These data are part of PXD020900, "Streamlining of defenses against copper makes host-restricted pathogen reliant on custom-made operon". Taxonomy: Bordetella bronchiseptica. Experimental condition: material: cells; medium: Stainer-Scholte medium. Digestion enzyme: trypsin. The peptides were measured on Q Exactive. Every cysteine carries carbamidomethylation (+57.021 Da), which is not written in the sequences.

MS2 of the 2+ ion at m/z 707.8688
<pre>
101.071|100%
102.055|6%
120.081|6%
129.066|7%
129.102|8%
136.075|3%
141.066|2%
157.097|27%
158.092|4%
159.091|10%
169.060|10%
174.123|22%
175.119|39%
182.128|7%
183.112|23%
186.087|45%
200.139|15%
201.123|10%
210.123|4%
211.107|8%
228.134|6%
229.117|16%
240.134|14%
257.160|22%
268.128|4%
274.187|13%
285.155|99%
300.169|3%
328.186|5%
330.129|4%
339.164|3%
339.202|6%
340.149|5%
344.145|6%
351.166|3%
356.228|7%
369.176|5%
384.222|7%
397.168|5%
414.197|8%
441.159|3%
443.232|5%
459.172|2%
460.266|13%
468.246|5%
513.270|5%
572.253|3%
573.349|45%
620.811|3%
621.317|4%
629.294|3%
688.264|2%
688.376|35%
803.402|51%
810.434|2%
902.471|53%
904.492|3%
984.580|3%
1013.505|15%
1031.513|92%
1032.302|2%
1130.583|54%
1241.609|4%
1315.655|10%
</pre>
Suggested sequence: VGQVEVDDLWVR [99%]
Modifications: none; Monoisotopic mass: 1413.7252 Da; Precursor mass error: -1.5 ppm; Bonds covered: 11 of 11; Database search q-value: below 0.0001; Neutral mass: 1413.723 Da; Stretches of unproven order: none
Interpreted peaks: Q immonium 101.07 | E immonium 102.06 | a2 129.10 | b2 157.10 | y1-NH3 158.09 | W immonium 159.09 | y1 175.12 | int. GQ 186.09 | int. QV-CO 200.14 | int. VE-CO 201.12 | int. VE-H2O 211.11 | int. QV 228.13 | int. VE 229.12 | a3 257.16 | b3-NH3 268.13 | y2 274.19 | b3 285.16 | int. LW 300.17 | int. VEV 328.19 | int. VDD 330.13 | int. EVD 344.15 | a4 356.23 | b4 384.22 | int. GQVE 414.20 | int. EVDD 459.17 | y3 460.27 | b5 513.27 | y4 573.35 | y5 688.38 | y6 803.40 | y7 902.47 | y8-H2O 1013.51 | y8 1031.51 | y9 1130.58 | y10-NH3 1241.61 | y11 1315.66